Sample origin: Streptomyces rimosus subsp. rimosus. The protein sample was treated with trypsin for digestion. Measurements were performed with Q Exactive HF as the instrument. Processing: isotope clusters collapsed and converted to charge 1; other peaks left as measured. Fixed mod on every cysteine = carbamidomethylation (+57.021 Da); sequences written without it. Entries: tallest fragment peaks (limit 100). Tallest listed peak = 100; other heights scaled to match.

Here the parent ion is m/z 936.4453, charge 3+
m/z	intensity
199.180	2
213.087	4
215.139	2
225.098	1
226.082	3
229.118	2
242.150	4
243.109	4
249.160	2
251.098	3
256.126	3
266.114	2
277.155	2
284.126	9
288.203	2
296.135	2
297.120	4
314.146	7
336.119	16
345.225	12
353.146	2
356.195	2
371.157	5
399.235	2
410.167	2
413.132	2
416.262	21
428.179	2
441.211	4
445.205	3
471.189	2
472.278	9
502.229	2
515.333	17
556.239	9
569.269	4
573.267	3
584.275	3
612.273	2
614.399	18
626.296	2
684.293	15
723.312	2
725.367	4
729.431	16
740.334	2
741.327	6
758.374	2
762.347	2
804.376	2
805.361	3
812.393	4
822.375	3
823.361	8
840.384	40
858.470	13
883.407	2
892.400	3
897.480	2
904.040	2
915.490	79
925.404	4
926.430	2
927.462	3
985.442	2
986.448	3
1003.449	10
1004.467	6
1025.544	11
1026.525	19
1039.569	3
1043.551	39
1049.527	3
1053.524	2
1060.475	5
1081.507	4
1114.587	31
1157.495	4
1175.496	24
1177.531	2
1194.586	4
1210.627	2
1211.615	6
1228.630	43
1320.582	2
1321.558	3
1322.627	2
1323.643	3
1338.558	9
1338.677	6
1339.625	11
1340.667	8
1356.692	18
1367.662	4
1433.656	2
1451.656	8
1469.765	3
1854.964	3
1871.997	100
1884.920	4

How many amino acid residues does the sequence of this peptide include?
Length: 27 residues.

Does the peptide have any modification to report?
Modifications to report: none.

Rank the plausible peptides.
DPASGQQGVYGDYLQNAQGEDVVAGIR
Probability correct: 99%
Lower-ranked matches: n/a

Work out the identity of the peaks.
b2 (213.087), internal LQ (242.150), internal QN (243.109), internal YL-CO (249.160), a3 (256.126), b3-H2O (266.114), internal YL (277.155), b3 (284.126), y2 (288.203), internal GQQ (314.146), internal YGD (336.119), y3 (345.225), b4-H2O (353.146), internal LQN (356.195), b4 (371.157), y4-NH3 (399.235), b5-H2O (410.167), y4 (416.262), b5 (428.179), internal PASGQ (441.211), y5 (515.333), b6 (556.239), internal PASGQQ (569.269), y6 (614.399), b7 (684.293), b8-H2O (723.312), y7 (729.431), b8 (741.327), a9 (812.393), b9-H2O (822.375), b9-NH3 (823.361), b9 (840.384), y8 (858.470), y9-H2O (897.480), y9 (915.490), b10-H2O (985.442), b10 (1003.449), y10-H2O (1025.544), y10-NH3 (1026.525), y10 (1043.551), y20-H2O²⁺ (1053.524), b11 (1060.475), y11 (1114.587), b12-H2O (1157.495), b12 (1175.496), y12-H2O (1210.627), y12-NH3 (1211.615), y12 (1228.630), b13 (1338.558), y13-H2O (1338.677), y13 (1356.692), b14 (1451.656), y14 (1469.765)

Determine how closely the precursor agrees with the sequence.
The expected m/z is 936.4459, making the error -0.6 ppm.

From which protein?
Pyruvate, phosphate dikinase (ppdK, A0ABY3Z840), residues 271 to 297.

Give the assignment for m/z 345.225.
That's y3 at m/z 345.225, in other words the last 3 residues (GIR), charge 1+.